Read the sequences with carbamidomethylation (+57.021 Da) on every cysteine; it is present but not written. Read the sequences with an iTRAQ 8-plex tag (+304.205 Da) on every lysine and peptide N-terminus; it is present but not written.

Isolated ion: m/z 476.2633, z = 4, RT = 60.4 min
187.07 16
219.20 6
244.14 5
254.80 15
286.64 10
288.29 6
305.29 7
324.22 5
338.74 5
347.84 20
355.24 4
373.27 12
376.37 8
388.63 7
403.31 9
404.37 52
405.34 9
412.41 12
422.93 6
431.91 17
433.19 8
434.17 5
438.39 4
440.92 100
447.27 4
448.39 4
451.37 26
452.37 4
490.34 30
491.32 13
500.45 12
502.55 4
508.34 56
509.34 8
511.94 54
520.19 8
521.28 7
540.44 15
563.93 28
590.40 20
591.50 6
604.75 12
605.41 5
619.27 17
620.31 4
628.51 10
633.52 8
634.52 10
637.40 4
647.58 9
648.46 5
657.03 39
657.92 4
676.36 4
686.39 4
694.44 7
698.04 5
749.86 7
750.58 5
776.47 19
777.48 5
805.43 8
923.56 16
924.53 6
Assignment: VSVGEFVGEGEGK [99%]
Elemental formula: C70[13C]14H136N20[15N]2O27
Calculated monoisotopic mass: 1901.0356 Da
Share of listed intensity explained: 72%
Cleavages seen: 11 of 12
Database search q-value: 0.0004
Order taken from the database: S2-V3
Peaks accounted for: {"451.37": "y(1)", "508.34": "y(2)", "254.80": "y(2)++", "637.40": "y(3)", "694.44": "y(4)", "347.84": "y(4)++", "412.41": "y(5)++", "440.92": "y(6)++", "563.93": "y(8)++", "628.51": "y(9)++", "657.03": "y(10)++", "749.86": "y(12)++", "404.37": "b(1)", "590.40": "b(3)", "776.47": "b(5)", "923.56": "b(6)", "511.94": "b(7)++", "540.44": "b(8)++", "604.75": "b(9)++", "633.52": "b(10)++", "805.43": "y(5)-H2O", "431.91": "y(6)-H2O++", "376.37": "a(1)", "490.34": "y(7)++ or y(2)-H2O", "405.34": "b(1) isotope", "452.37": "y(1) isotope", "509.34": "y(2) isotope", "591.50": "b(3) isotope", "777.48": "b(5) isotope", "924.53": "b(6) isotope"}

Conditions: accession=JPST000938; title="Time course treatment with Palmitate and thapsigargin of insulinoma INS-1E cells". This sample is of Rattus rattus origin. Digestion enzyme: trypsin. Spectra from LTQ Orbitrap Velos, fragmentation method CID. Expect fragment mass errors of up to 0.5 m/z.